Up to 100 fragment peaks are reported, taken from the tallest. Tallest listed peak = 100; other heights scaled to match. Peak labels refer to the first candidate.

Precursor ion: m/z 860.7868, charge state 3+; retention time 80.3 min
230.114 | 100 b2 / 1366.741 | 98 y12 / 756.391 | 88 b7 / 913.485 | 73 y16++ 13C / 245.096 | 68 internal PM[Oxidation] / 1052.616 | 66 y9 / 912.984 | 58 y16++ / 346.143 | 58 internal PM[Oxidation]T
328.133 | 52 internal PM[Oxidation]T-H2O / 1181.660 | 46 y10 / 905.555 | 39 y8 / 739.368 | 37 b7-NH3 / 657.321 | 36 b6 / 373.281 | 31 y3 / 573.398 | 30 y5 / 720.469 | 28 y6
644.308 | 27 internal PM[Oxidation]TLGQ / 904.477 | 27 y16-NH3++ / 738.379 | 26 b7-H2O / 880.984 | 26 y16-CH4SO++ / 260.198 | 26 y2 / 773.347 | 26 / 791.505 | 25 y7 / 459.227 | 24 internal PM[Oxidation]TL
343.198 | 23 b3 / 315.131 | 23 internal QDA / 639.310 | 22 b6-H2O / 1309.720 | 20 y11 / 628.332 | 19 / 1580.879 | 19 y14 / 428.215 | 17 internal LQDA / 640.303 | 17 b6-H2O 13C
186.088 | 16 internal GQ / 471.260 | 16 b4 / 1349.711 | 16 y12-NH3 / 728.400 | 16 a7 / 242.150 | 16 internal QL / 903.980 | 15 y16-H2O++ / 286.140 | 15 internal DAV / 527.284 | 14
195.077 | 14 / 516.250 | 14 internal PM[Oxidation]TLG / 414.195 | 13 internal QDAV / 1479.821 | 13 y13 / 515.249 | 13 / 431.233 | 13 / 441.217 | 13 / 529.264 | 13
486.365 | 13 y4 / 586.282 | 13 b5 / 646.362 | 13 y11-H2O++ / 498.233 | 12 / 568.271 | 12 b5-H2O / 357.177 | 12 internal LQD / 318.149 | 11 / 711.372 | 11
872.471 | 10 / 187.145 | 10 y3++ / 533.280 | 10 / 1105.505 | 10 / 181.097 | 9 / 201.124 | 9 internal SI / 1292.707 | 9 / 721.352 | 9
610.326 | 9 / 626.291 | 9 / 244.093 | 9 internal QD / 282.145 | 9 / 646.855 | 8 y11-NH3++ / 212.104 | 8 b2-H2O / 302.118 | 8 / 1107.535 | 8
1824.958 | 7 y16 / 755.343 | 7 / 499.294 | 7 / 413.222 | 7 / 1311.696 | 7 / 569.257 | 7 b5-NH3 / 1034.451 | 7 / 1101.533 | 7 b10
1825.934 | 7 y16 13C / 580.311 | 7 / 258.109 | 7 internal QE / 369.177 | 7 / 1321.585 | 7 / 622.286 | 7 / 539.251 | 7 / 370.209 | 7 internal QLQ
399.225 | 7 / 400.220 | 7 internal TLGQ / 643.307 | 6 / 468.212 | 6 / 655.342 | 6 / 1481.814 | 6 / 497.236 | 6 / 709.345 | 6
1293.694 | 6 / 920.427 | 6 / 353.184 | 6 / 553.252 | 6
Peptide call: TQLQDAVPM[Oxidation]TLGQEFNAFSILLK
Posterior probability: 99%
Elemental formula: C116H186N28O36S | Intensity explained: 80% | Protein's organism: Photorhabdus laumondii | Precursor neutral mass: 2579.339 Da | Order taken from the database: T1-Q2, P8-M9, L22-K23

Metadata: Sample organism: Photorhabdus laumondii. The sample was digested using trypsin. The measurements were made on Q Exactive.